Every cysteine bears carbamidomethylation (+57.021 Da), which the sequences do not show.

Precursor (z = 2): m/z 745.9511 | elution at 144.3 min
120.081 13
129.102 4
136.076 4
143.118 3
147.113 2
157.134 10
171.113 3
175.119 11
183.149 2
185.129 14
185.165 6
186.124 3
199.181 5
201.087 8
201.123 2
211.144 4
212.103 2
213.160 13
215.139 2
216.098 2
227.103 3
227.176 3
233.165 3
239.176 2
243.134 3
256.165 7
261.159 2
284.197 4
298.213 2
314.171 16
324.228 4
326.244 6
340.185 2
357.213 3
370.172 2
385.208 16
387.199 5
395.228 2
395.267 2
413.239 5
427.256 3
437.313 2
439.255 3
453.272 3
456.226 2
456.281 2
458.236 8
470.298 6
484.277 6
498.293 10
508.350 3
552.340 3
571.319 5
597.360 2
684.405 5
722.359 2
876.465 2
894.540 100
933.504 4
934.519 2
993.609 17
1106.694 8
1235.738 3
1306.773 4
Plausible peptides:
#1 ALAELVPLLLAPDR: 0.99
Formula: C69H119N17O19; Error: +0.6 ppm; Share of listed intensity explained: 79%; Backbone bonds with an ion: 10 of 13; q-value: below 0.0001; Source protein: GB1/RHD3-type G domain-containing protein (atl2, A0A8P4KH32); Location: 352-365; Order taken from the database: A1-L2, P7-L8, P12-D13
Annotation:
y1: 175.119
y3: 387.199
y4: 458.236
y5: 571.319
y6: 684.405
y8: 894.540
y9: 993.609
y10: 1106.694
y11: 1235.738
y12: 1306.773
b2: 185.129
b3: 256.165
b4: 385.208
b5: 498.293
b6: 597.360
y3-NH3: 370.172
a2: 157.134
a4: 357.213
a5: 470.298
int. PL-CO: 183.149
int. LV-CO: 185.165
int. LL-CO: 199.181
int. AE: 201.087
int. PL: 211.144
int. LV: 213.160
int. EL-CO: 215.139
int. LL: 227.176
int. EL: 243.134
int. LLA: 298.213
int. LAE: 314.171
int. PLL: 324.228
int. LLAP: 395.267
int. AELV: 413.239
int. LAEL: 427.256
int. PLLL: 437.313
int. ELVP: 439.255
int. PLLLA: 508.350

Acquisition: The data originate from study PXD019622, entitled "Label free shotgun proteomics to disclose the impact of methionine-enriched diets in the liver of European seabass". Species sampled: Dicentrarchus labrax. Experimental condition: material: liver; time: 85 days of feeding. Proteolytic enzyme: trypsin. Acquired on Q Exactive.